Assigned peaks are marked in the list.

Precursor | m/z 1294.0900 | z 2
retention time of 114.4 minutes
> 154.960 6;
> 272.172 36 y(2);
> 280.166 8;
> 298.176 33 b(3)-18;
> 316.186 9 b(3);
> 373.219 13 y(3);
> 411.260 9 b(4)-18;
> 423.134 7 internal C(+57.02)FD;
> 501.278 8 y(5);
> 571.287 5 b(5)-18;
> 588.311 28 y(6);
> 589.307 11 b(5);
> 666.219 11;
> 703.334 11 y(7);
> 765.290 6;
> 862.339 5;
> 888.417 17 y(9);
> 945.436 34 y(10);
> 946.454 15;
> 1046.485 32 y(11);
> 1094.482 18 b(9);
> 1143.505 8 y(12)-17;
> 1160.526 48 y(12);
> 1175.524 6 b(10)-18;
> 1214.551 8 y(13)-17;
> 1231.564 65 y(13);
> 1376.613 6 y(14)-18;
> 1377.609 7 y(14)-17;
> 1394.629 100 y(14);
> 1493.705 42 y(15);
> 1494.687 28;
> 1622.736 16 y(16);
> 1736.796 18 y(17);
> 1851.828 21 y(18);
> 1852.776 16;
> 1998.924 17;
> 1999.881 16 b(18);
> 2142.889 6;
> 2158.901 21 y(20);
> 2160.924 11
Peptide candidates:
- ITTIC(+57.02)FDNEVYANTGGQDSGATPR - 99%
Mods: carbamidomethylation on C5
Formula: C108H167N31O41S
Precursor neutral mass: 2586.165 Da

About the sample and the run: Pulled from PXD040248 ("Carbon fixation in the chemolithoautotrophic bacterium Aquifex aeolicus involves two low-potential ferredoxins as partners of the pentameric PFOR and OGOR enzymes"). Organism: Aquifex aeolicus. Experimental condition: strain: VF5; material: cells; medium: SME mineral medium with H2/CO2 and thiosulfate; time: late exponential phase; extract: soluble fraction. Proteins were proteolysed with trypsin. The mass spectrometer used was Q Exactive, with HCD as the fragmentation method.